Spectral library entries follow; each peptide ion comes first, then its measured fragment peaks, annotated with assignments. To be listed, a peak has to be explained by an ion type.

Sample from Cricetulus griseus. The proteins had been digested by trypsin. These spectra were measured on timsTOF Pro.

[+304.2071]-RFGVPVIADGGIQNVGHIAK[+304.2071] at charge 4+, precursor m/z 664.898
110.07,78.7 = H immonium
451.32,14.2 = y1
522.36,38.6 = y2
537.34,7.0 = b7^2+
572.86,7.7 = b8^2+
635.44,21.6 = y3
648.38,9.4 = b3-NH3
743.94,10.6 = b12^2+
747.44,9.4 = b4-NH3
829.52,6.8 = y5
932.60,31.0 = a6
934.52,7.6 = b16-NH3^2+
943.57,7.0 = b6-NH3
960.58,31.8 = b6
1259.74,24.6 = b9
1316.76,13.3 = b10
1373.78,100.0 = b11
1728.96,9.0 = b14
Confidence in the match: near certain, 99%

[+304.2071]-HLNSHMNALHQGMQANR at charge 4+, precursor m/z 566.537
110.07,100.0 = H immonium
175.12,4.7 = y1
442.28,5.9 = b1
555.36,2.2 = b2
669.39,2.6 = b3
676.32,8.1 = y6
738.42,2.1 = b4-H2O
756.43,6.2 = b4
787.35,4.1 = y7-NH3
804.37,6.0 = y7
893.49,2.1 = b5
941.44,4.2 = y8
1024.53,1.9 = b6
1138.59,1.9 = b7
Confidence in the match: near certain, 99%

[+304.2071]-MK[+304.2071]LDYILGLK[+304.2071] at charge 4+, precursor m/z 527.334
136.08,100.0 = Y immonium
305.22,8.7 = whole tag
311.21,4.0 = y3^2+
436.25,6.4 = b1
451.32,42.2 = y1
564.41,9.6 = y2
621.42,36.0 = y3
734.51,10.4 = y4
840.55,7.8 = a2
868.55,25.3 = b2
981.64,12.6 = b3
1096.67,99.3 = b4
1231.73,14.0 = a5
1259.72,22.5 = b5
Confidence in the match: near certain, 99%